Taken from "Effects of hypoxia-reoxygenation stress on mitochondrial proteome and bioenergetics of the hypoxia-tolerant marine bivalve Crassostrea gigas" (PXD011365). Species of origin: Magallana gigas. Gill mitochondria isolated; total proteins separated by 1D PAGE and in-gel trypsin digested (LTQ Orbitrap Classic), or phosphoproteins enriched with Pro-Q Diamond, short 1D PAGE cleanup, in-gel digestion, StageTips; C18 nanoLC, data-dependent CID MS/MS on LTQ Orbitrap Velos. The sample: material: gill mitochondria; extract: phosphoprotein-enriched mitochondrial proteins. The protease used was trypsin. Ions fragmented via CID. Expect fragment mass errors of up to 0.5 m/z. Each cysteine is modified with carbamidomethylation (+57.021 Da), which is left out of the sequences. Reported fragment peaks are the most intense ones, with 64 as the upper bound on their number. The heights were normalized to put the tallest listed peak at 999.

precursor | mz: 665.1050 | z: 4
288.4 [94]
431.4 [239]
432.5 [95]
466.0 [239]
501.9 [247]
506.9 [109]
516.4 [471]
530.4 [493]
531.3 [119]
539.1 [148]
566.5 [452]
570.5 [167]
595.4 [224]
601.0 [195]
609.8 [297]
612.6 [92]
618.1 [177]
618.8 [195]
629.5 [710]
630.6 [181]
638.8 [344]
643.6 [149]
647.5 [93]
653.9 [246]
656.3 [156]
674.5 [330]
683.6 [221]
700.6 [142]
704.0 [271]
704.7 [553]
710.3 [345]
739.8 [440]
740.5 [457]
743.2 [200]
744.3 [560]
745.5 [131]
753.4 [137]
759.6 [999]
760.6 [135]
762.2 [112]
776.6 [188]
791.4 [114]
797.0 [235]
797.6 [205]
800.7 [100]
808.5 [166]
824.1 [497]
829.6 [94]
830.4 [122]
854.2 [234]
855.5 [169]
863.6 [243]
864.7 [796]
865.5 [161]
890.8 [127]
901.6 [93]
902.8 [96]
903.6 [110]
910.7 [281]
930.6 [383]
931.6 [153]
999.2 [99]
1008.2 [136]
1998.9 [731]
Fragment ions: 431.4 = y5 | 530.4 = y6 | 643.6 = y7 | 744.3 = y8 | 930.6 = y9 | 466.0 = y9++ | 797.0 = y21+++ | 759.6 = b13++ | 864.7 = b15++ | 1008.2 = b17++ | 855.5 = b15-H2O++ | 999.2 = b17-H2O++ | 432.5 = y5 iso1 | 531.3 = y6 iso1 | 931.6 = y9 iso1
Candidates, best first:
* VAVIEPSETHYYQPLWTLVGGGIK [90%]
Modified residues: none | Molecular formula: C125H189N29O35 | Calculated monoisotopic mass: 2656.3901 Da | Cleavages seen: 7 of 23